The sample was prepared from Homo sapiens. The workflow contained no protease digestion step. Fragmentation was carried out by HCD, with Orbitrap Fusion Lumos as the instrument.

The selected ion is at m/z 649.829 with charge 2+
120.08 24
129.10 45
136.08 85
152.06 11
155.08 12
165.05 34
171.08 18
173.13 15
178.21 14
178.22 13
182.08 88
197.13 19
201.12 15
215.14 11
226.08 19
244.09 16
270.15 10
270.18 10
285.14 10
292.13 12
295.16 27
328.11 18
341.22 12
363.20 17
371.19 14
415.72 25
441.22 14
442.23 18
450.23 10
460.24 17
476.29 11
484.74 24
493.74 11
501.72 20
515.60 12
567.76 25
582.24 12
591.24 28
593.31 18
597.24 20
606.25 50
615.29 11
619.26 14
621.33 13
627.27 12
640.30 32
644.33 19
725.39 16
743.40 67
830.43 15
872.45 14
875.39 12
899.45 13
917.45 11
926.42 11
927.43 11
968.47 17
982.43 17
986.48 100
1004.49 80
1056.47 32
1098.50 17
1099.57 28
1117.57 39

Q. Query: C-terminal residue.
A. Tyrosine (Y).

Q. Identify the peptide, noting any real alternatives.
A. KTETPSVSSSLY - 99%

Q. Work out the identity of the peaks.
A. Y immonium (136.08) | int. SL-CO (173.13) | y(1) (182.08) | int. SL (201.12) | y(2) (295.16) | b(7)-H2O++ (363.20) | int. PSVS (371.19) | b(8)++ (415.72) | b(4)-H2O (442.23) | b(9)-H2O++ (450.23) | b(4) (460.24) | b(10)-H2O++ (493.74) | b(6) (644.33) | b(7)-H2O (725.39) | b(7) (743.40) | b(8) (830.43) | b(9)-H2O (899.45) | b(9) (917.45) | b(10)-H2O (986.48) | b(10) (1004.49) | b(11)-H2O (1099.57) | b(11) (1117.57)

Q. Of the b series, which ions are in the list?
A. b4, b6, b7, b8, b9, b10 and b11.

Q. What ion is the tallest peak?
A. The peak at m/z 986.48 is assigned to b(10)-H2O, which represents the first 10 residues (KTETPSVSSS), charge 1+ after loss of water.

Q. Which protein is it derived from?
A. Centrosome-associated protein ALMS1 (ALMS1, Q8TCU4), residues 1701 to 1712.

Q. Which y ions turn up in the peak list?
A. y1 and y2.